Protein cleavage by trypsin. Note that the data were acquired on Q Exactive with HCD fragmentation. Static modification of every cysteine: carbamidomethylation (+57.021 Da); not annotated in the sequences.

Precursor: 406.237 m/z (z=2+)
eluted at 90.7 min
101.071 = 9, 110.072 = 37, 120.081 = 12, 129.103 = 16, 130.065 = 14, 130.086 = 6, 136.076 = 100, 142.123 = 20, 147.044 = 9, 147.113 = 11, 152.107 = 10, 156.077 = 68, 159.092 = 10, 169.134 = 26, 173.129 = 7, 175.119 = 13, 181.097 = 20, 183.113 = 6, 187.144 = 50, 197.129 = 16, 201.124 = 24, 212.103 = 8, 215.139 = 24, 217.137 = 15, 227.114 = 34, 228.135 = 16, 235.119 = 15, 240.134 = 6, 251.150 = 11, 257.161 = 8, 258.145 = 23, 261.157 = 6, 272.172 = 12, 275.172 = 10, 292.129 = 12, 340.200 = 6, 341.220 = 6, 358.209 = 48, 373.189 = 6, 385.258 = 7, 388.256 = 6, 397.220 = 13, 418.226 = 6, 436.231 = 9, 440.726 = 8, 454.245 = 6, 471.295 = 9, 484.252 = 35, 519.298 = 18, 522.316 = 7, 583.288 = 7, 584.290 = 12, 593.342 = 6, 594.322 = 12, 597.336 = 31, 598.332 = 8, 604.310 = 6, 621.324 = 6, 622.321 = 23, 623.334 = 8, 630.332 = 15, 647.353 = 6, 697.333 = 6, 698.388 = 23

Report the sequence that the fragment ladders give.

From precursor m/z 406.237 and charge 2+, the neutral mass comes to 810.459 Da.

y series, C-terminal end first, starting from the mass of water plus a proton (19.018):
y1 156.077: +137.059 = H
y2 227.114: +71.037 = A
y3 340.200: +113.086 = L/I
y4 397.220: +57.020 = G
y5 484.252: +87.032 = S
y6 597.336: +113.084 = L/I
y7 698.388: +101.052 = T
Step from the last y ion to MH+: 113.08 = L/I

The assignment is LTLSGLAH, and calculation gives its mass as 810.460 Da. The steps do not tell L from I, so the letters chosen there are not shown by the ladders.

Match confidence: very strong
Marked peaks: {"110.072": "immonium H", "156.077": "y1", "187.144": "a2", "197.129": "b2-18", "215.139": "b2", "227.114": "y2", "240.134": "int(LSG-18)", "258.145": "int(LSG)", "340.200": "y3", "397.220": "y4", "484.252": "y5", "597.336": "y6", "698.388": "y7"}